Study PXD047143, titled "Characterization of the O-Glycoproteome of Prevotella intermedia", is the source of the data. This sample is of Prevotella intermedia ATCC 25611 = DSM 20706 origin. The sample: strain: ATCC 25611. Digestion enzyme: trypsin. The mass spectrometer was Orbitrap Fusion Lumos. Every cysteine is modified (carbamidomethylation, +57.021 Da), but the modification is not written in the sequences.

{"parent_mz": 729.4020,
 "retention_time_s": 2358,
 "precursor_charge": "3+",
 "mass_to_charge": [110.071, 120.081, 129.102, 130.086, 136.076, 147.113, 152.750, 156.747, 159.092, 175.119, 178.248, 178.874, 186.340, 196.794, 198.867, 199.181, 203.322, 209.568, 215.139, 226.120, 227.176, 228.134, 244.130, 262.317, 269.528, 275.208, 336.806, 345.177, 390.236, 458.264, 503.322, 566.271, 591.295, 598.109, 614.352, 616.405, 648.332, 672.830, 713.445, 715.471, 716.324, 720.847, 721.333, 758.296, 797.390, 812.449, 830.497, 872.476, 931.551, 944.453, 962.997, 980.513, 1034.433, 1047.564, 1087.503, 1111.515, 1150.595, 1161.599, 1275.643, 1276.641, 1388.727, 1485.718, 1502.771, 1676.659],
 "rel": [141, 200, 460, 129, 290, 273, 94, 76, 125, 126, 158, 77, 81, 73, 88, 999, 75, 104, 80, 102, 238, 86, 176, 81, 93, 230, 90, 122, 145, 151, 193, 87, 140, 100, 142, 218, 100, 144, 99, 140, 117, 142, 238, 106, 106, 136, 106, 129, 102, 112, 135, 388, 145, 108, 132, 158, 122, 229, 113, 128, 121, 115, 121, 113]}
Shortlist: {"LITDKINLNDDTDVLLDKK": "confident"}
Modified residues: none; Calculated monoisotopic mass: 2185.1842 Da; Precursor error: -0.0 ppm; Share of listed intensity explained: 51%; Bond coverage: 14 of 18; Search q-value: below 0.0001; Measured neutral mass: 2185.184 Da; Residues whose order the peaks leave open: T3-D4, K5-I6
Fragment matches: 129.102 is y1-H2O; 130.086 is y1-NH3; 147.113 is y1; 199.181 is a2; 215.139 is int(IT); 227.176 is b2; 228.134 is int(IN); 244.130 is int(DK); 275.208 is y2; 345.177 is int(TDK); 390.236 is y3; 458.264 is int(ITDK); 503.322 is y4; 616.405 is y5; 715.471 is y6; 830.497 is y7; 872.476 is y15²⁺; 931.551 is y8; 980.513 is y17²⁺; 1161.599 is y10; 1275.643 is y11; 1276.641 is y11 13C; 1388.727 is y12; 1502.771 is y13